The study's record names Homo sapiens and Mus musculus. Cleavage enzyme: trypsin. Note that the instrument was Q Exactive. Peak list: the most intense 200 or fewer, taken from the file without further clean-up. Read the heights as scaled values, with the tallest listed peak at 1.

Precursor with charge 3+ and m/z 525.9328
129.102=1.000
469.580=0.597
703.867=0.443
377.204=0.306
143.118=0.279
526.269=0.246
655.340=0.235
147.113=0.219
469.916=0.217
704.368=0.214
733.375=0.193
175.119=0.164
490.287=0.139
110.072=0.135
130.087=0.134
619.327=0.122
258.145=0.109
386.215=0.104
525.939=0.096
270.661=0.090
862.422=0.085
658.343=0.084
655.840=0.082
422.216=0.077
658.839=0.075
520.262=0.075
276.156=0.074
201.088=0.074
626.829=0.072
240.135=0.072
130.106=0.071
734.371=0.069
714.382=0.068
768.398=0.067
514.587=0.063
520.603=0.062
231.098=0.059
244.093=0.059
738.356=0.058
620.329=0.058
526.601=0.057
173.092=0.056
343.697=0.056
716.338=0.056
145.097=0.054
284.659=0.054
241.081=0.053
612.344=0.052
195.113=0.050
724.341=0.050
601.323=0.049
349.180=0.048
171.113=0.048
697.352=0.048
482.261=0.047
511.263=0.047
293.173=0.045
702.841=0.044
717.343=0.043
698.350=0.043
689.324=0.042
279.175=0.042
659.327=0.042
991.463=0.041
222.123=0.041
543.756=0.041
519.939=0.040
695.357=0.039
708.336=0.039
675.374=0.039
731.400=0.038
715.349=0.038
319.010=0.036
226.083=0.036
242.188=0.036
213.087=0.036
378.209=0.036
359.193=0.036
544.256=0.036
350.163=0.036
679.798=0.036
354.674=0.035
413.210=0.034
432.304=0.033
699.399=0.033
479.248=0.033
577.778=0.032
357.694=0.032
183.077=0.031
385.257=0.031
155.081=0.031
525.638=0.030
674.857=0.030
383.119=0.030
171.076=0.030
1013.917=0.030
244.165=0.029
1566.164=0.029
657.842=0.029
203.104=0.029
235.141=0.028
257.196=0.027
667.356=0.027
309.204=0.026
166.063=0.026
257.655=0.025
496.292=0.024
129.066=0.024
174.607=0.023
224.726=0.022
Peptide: KKQEAEENEITEK 0.99
Mods: none
Error: -1.4 ppm
Explained intensity: 45%
Neutral mass: 1574.777 Da
Order not fixed by the main ion series: none
Matched peaks:
y1: 147.11
y2: 276.16
y3: 377.20
y4: 490.29
y5: 619.33
y6: 733.38
y7: 862.42
y8: 991.46
y12^2+: 724.34
b2: 257.20
b2^2+: 129.10
b3: 385.26
b4^2+: 257.66
b5^2+: 293.17
b6: 714.38
b6^2+: 357.69
b7^2+: 422.22
b9^2+: 543.76
b12^2+: 715.35
y1-NH3: 130.09
y2-H2O: 258.15
y3-H2O: 359.19
y5-H2O: 601.32
y6-NH3: 716.34
b4-H2O: 496.29
b5-NH3^2+: 284.66
b6-NH3: 697.35
b6-NH3^2+: 349.18
b7-H2O^2+: 413.21
prec-H2O^3+: 519.94
prec-NH3^3+: 520.26
prec^3+: 525.94
int EA-CO: 173.09
int EA-H2O: 183.08
int EA: 201.09
int TE-CO: 203.10
int TE-H2O: 213.09
int EN-H2O: 226.08
int TE: 231.10
int EN: 244.09
y3 M+1: 378.21
b9^2+ M+1: 544.26
y5 M+1: 620.33
b6-NH3 M+1: 698.35
y6-NH3 M+1: 717.34
y6 M+1: 734.37